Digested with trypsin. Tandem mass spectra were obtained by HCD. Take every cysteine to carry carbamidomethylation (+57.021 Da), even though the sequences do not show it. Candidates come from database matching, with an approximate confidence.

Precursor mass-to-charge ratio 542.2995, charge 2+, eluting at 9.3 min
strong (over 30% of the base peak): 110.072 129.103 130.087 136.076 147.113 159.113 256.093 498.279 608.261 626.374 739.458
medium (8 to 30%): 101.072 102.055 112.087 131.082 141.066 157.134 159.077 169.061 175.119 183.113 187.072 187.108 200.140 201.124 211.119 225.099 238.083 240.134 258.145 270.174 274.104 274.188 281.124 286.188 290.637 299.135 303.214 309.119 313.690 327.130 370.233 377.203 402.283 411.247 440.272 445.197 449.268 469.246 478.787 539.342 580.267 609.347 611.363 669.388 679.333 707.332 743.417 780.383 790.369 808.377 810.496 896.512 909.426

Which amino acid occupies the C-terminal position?
The residue is lysine (K).

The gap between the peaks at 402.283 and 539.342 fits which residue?
Gap: 137.059 | Match: histidine (H) | Residue mass: 137.059

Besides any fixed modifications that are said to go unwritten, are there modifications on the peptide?
No, nothing to report.

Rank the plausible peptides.
  EGSALSHVRK: confident

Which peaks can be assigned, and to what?
147.11 is y1 +K | 303.21 is y2 +R | 402.28 is y3 +V | 539.34 is y4 +H | 626.37 is y5 +S | 313.69 is y5++ | 739.46 is y6 +L | 370.23 is y6++ | 810.50 is y7 +A | 449.27 is y8++ +S | 187.07 is b2 +EG | 274.10 is b3 +S | 469.25 is b9++ | 129.10 is y1-H2O | 130.09 is y1-NH3 | 286.19 is y2-NH3 | 609.35 is y5-NH3 | 169.06 is b2-H2O | 256.09 is b3-H2O | 327.13 is b4-H2O | 102.06 is a1 | 159.08 is a2 | 183.11 is internal LS-H2O | 201.12 is internal LS | 225.10 is internal SH | 110.07 is imm H | 112.09 is imm R-NH3
Likely also present: RCQYVTEK/2 at m/z 542.27, with 377.20 is y3 | 445.20 is b3 | 608.26 is b4 | 707.33 is b5 | 808.38 is b6